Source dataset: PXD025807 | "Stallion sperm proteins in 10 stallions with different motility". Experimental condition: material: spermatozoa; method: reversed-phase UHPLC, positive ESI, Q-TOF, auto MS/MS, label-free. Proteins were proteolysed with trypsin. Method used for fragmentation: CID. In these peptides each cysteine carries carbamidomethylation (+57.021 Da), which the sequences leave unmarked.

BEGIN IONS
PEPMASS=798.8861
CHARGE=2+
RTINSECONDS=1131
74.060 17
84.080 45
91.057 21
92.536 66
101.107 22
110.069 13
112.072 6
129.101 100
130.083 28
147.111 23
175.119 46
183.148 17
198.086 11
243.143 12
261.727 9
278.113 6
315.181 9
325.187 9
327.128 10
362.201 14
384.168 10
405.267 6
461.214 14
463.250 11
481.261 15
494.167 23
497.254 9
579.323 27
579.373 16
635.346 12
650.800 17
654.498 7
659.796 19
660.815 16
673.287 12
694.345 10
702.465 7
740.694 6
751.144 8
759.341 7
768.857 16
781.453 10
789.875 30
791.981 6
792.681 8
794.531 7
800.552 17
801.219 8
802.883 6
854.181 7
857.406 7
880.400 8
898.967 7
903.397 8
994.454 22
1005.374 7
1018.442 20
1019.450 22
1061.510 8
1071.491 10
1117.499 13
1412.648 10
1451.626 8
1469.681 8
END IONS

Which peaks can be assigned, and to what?
  147.11 y1 +K
  362.20 y3 +TN
  463.25 y4 +T
  903.40 y7 +YYN
  1018.44 y8 +D
  1117.50 y9 +V
  579.32 b5
  694.35 b6 +D
  857.41 b7 +Y
  129.10 y1-H2O
  130.08 y1-NH3
  243.14 y2-H2O
  1451.63 y12-NH3
  315.18 b3-H2O
  659.80 b11-H2O++
  101.11 a1
  789.88 precursor-H2O++
  74.06 immonium T
  84.08 immonium K-NH3
  1019.45 y8 isotope

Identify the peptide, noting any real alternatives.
{"KGFFVDYYNTTNK": "very strong"}

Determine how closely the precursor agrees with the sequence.
The m/z should be 798.8883 in theory, so the error is -2.7 ppm.

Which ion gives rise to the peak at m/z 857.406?
That's b7 at m/z 857.406, in other words the first 7 residues (KGFFVDY), charge 1+.